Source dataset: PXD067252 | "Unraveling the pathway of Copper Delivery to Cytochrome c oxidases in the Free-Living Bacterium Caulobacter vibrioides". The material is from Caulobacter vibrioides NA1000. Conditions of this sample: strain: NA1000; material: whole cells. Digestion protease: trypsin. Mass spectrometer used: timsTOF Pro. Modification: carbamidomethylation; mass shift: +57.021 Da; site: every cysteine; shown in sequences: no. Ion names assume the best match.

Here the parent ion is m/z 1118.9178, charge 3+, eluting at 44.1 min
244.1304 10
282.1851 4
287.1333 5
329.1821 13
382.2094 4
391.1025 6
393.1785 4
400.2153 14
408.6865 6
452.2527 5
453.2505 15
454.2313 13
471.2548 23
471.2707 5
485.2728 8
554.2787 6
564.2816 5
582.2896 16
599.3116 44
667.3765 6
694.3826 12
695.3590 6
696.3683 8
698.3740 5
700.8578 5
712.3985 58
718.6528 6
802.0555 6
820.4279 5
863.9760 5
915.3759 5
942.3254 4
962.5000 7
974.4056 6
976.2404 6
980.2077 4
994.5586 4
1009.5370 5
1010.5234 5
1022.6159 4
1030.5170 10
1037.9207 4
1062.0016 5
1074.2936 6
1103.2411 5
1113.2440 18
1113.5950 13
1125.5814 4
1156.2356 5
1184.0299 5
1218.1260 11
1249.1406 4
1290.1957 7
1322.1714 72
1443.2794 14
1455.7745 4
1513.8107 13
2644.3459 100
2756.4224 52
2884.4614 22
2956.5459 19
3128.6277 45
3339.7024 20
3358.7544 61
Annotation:
| m/z | ion |
|---|---|
| 820.4279 | y7 |
| 700.8578 | y12(2+) |
| 1322.1714 | y24(2+) |
| 2756.4224 | y25 +L |
| 2884.4614 | y27 +GA |
| 1513.8107 | y29(2+) +AA |
| 329.1821 | b3 +NLT |
| 400.2153 | b4 +A |
| 471.2548 | b5 +A |
| 599.3116 | b7 +GA |
| 712.3985 | b8 +L |
| 382.2094 | b4-H2O |
| 453.2505 | b5-H2O |
| 454.2313 | b5-NH3 |
| 582.2896 | b7-NH3 |
| 694.3826 | b8-H2O |
| 695.3590 | b8-NH3 |
| 1113.2440 | precursor-NH3(3+) |
| 244.1304 | internal TAA |
Proposed peptides:
1. NLTAAGALPIAITDNLNFGSPEKPETM[+15.9949]GQIVR - 60%
Observed mass: 3353.732 Da